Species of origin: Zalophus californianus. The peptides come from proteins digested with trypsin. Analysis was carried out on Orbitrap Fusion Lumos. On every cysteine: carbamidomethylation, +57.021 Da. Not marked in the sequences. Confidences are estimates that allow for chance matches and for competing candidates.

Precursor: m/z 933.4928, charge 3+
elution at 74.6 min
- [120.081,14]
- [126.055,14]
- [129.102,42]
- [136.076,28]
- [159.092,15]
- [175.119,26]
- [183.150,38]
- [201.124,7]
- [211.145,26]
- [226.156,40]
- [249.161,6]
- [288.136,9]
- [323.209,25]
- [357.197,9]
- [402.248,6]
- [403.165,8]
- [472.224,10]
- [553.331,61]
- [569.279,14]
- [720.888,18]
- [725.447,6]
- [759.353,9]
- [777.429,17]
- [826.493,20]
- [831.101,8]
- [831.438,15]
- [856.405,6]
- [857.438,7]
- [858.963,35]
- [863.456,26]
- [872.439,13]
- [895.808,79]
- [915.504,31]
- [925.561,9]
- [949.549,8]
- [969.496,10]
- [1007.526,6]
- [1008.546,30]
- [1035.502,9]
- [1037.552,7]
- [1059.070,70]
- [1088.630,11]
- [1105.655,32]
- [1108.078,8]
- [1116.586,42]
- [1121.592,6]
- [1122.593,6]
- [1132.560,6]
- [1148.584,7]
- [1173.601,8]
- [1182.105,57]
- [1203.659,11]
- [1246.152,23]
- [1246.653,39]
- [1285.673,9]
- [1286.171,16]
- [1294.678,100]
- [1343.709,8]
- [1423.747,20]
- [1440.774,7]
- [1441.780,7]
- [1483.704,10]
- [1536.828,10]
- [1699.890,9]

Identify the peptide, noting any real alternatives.
IPPKMDTWLYLGYDYVTALRNLR (confidence 0.99)

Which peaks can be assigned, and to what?
immonium Y = 136.08, immonium W = 159.09, y1 = 175.12, a2 = 183.15, int. VT = 201.12, b2 = 211.15, int. PK = 226.16, int. TW = 288.14, int. PPK = 323.21, int. PKM = 357.20, y3 = 402.25, int. DTW = 403.17, int. PKMD = 472.22, y9++ = 553.33, int. PPKMD = 569.28, y12++ = 720.89, y6-NH3 = 725.45, int. PKMDTW = 759.35, y13++ = 777.43, y7-NH3 = 826.49, y20+++ = 831.10, y20+++ 13C = 831.44, y14++ = 858.96, y21+++ = 863.46, y22+++ = 895.81, y15++ = 915.50, y8-NH3 = 925.56, b8 = 969.50, y16++ = 1008.55, y17++ = 1059.07, y9-NH3 = 1088.63, y9 = 1105.66, y18-NH3++ = 1108.08, y18++ = 1116.59, y19-NH3++ = 1173.60, y19++ = 1182.11, y10-NH3 = 1203.66, y20++ = 1246.15, y20++ 13C = 1246.65, y21-H2O++ = 1285.67, y21-NH3++ = 1286.17, y21++ = 1294.68, y12-NH3 = 1423.75, y12 = 1440.77, y12 13C = 1441.78, y13-NH3 = 1536.83, y14-NH3 = 1699.89